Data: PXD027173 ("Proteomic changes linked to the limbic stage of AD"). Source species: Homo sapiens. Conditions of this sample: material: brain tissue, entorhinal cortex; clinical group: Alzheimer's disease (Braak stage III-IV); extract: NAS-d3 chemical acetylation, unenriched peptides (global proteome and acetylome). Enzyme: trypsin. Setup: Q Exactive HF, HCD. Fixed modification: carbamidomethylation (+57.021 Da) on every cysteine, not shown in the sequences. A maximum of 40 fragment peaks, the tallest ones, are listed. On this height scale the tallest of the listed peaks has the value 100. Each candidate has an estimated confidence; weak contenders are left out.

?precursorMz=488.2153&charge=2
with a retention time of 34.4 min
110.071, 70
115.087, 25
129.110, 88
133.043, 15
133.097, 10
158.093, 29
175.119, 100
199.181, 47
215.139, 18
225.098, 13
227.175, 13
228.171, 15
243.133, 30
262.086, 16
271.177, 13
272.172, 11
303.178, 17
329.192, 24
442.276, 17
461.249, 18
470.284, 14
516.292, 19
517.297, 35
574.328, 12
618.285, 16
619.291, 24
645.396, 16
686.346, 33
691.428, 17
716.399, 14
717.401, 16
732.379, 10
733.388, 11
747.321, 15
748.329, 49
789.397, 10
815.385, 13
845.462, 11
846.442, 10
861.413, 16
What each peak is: y1 = 175.119; y6 = 686.346; y1-NH3 = 158.093; y3 = 329.192; y4 = 442.276; a2 = 262.086; a1 = 133.043; y7 = 815.385; y2 = 272.172
Sequences that fit:
1) CEDELGPR	almost certain
Mods: only the fixed ones | Chemical formula: C38H62N12O16S | Precursor error: +3.4 ppm | Cleavages seen: 6 of 7 | Measured neutral mass: 974.416 Da